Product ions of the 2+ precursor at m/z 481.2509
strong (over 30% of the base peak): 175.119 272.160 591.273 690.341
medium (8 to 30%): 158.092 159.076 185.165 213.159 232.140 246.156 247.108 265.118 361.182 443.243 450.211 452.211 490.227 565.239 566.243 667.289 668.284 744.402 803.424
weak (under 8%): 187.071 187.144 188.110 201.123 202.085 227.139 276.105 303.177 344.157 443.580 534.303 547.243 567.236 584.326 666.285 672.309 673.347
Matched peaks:
mz,ion
175.12,y1 +R
361.18,y3 +GE
490.23,y4 +E
591.27,y5 +T
690.34,y6 +V
803.42,y7 +I
159.08,b2 +SA
272.16,b3 +I
158.09,y1-NH3
344.16,y3-NH3
185.17,int. IV-CO
187.07,int. EG
201.12,int. VT
213.16,int. IV
Peptide candidates:
1. SAIVTEGER 0.99
Elemental formula: C39H68N12O16
Cleavages seen: 6 of 8
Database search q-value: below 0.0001
Observed mass: 960.487 Da
Residues the ladder does not order: S1-A2, G7-E8

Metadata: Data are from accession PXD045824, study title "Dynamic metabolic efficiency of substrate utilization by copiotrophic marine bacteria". Species in the dataset: Alteromonas macleodii and Ruegeria pomeroyi DSS-3. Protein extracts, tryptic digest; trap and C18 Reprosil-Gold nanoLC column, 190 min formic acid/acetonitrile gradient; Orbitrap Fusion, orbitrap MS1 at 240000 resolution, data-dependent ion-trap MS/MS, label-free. Sample details: strain: DSS-3; material: cells; medium: acetate. The enzyme used for digestion was trypsin. For these measurements the instrument was Orbitrap Fusion.